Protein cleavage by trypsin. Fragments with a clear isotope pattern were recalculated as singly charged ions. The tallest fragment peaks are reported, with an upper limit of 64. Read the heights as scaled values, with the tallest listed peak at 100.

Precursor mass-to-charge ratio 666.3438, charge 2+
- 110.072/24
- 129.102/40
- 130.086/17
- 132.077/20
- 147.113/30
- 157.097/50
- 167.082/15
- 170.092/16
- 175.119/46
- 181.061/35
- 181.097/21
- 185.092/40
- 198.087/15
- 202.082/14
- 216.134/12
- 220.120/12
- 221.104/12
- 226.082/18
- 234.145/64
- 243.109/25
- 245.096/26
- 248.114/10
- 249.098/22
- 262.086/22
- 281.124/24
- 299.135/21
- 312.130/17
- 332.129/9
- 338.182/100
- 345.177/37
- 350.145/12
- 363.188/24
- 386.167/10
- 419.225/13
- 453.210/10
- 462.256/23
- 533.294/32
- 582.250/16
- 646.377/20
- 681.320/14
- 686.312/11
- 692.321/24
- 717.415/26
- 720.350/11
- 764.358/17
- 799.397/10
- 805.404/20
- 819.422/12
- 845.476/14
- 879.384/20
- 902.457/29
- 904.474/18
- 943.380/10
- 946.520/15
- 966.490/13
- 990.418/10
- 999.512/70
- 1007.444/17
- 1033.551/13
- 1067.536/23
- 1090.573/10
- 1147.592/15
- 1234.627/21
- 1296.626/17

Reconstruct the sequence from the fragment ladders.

Since the precursor at m/z 666.3438 has charge 2+, its neutral mass is 1330.673 Da.

The y ladder begins at 19.018 (water plus a proton) and is read from the C-terminus:
y1 147.113: +128.095 = K
y2 234.145: +87.032 = S
y3 363.188: +129.043 = E
y4 462.256: +99.068 = V
y5 533.294: +71.038 = A
y6 646.377: +113.083 = L/I
y7 717.415: +71.038 = A
y8 845.476: +128.061 = Q
y9 946.520: +101.044 = T
y10 1033.551: +87.031 = S
y11 1147.592: +114.041 = N
y12 1234.627: +87.035 = S
Beyond the last y ion, up to the whole peptide (MH+): 97.05 = P

The b-ion series, read from the N-terminus, with a start of 1.007 (one proton):
b2 185.092: +184.085 = maybe P + S; order not shown
b3 299.135: +114.043 = N
b4 386.167: +87.032 = S
b? 686.312: +300.145 = an unresolved gap
b? 799.397: +113.085 = L/I

The matched peptide reads PSNSTQALAVESK and has a calculated mass of 1330.673 Da. Note that the steps do not separate L from I.

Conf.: 99%
What each peak is:
129.102	y(1)-H2O
130.086	y(1)-NH3
147.113	y(1)
157.097	a(2)
167.082	b(2)-H2O
185.092	b(2)
216.134	y(2)-H2O
234.145	y(2)
281.124	b(3)-H2O
299.135	b(3)
345.177	y(3)-H2O
363.188	y(3)
386.167	b(4)
462.256	y(4)
533.294	y(5)
646.377	y(6)
686.312	b(7)
717.415	y(7)
799.397	b(8)
845.476	y(8)
946.520	y(9)
1033.551	y(10)
1147.592	y(11)
1234.627	y(12)